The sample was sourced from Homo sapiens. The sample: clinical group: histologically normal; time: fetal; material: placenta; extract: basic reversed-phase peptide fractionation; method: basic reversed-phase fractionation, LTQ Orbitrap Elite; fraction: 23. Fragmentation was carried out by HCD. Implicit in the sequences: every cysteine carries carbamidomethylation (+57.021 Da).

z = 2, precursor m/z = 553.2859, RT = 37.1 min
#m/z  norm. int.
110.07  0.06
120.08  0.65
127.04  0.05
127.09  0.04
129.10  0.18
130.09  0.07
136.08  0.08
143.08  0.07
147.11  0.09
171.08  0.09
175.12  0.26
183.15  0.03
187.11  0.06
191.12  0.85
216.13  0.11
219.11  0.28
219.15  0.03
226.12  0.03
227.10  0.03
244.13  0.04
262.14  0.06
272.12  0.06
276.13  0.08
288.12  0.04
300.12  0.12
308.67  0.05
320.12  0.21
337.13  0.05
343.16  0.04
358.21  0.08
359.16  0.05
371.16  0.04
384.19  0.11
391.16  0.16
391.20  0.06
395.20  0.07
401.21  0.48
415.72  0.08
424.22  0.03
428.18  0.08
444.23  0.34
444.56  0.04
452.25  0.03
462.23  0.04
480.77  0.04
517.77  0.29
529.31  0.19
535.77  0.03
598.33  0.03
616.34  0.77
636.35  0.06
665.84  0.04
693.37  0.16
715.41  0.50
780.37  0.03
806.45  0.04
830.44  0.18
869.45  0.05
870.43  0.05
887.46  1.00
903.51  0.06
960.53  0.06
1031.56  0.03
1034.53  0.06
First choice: AFGDVSKPER
Est. probability: 0.99
Runners-up: none in contention
Elemental formula: C48H76N14O16
Calculated monoisotopic mass: 1104.5564 Da
Explained intensity: 77%
Backbone bonds with an ion: 8 of 9
Protein match: Endoplasmic reticulum resident protein 44 (ERP44, Q9BS26)
Taxon: Homo sapiens
Residues the ladder does not order: P8-E9
Assigned peaks:
m/z 120.08: imm(F)
m/z 175.12: y1
m/z 187.11: VS internal
m/z 191.12: a2
m/z 216.13: SK internal
m/z 219.11: b2
m/z 227.10: PE internal
m/z 272.12: GDV internal
m/z 276.13: b3
m/z 308.67: y5^2
m/z 320.12: FGD internal
m/z 358.21: y6^2
m/z 359.16: GDVS internal
m/z 384.19: y3-NH3
m/z 391.16: b4
m/z 401.21: y3
m/z 415.72: y7^2
m/z 444.23: y8^2
m/z 517.77: y9^2
m/z 529.31: y4
m/z 598.33: y5-H2O
m/z 616.34: y5
m/z 715.41: y6
m/z 830.44: y7
m/z 869.45: y8-H2O
m/z 870.43: y8-NH3
m/z 887.46: y8
m/z 1034.53: y9